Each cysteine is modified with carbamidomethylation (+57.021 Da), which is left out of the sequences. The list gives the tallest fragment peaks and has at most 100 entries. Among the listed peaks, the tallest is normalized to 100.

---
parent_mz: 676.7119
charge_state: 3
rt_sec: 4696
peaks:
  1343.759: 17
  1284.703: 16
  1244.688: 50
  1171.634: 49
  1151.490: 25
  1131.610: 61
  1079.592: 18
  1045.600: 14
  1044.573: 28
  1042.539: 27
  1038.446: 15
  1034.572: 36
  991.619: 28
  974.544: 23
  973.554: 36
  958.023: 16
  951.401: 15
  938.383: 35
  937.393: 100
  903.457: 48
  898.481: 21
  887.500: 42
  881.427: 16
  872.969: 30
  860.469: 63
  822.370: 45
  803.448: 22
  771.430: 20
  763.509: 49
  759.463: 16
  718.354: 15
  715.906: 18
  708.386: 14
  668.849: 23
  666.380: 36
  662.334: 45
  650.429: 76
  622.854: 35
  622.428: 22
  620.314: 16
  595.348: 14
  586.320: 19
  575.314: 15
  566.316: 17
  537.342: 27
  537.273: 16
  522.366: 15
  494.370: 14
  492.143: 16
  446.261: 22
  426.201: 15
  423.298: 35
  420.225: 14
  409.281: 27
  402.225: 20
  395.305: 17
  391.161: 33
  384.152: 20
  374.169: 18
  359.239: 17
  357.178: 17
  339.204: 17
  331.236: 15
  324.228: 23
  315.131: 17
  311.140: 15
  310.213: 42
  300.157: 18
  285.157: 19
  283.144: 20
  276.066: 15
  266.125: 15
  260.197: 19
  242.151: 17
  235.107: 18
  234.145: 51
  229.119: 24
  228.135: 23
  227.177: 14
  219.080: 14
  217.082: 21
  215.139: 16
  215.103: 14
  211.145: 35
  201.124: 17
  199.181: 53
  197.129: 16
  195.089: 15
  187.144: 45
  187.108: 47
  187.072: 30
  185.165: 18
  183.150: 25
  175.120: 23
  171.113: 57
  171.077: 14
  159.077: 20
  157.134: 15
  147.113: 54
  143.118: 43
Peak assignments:
  143.118 a(2)
  147.113 y(1)
  171.113 b(2)
  228.135 int(GLG)
  234.145 y(2)
  242.151 int(ALG)
  266.125 int(GHA)
  300.157 int(LGE)
  315.131 int(GEQ)
  357.178 int(GLGE)
  402.225 y(7)^2
  566.316 y(11)^2
  595.348 y(5)
  622.854 y(12)^2
  666.380 y(6)
  708.386 b(15)-H2O^2
  715.906 y(14)^2
  771.430 y(15)-NH3^2
  803.448 y(7)
  860.469 y(8)
  872.969 y(17)^2
  958.023 y(19)^2
  973.554 y(9)
  1044.573 y(10)
  1131.610 y(11)
  1244.688 y(12)
  1343.759 y(13)
Match: IGLGEQSVLSALGHAFTLSK
P(correct): 0.99
Modifications: none
Calculated mass: 2027.1051 Da
Error: +4.3 ppm
Precursor neutral mass: 2027.114 Da

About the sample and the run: Cleaved with trypsin. Precursor fragmentation: HCD.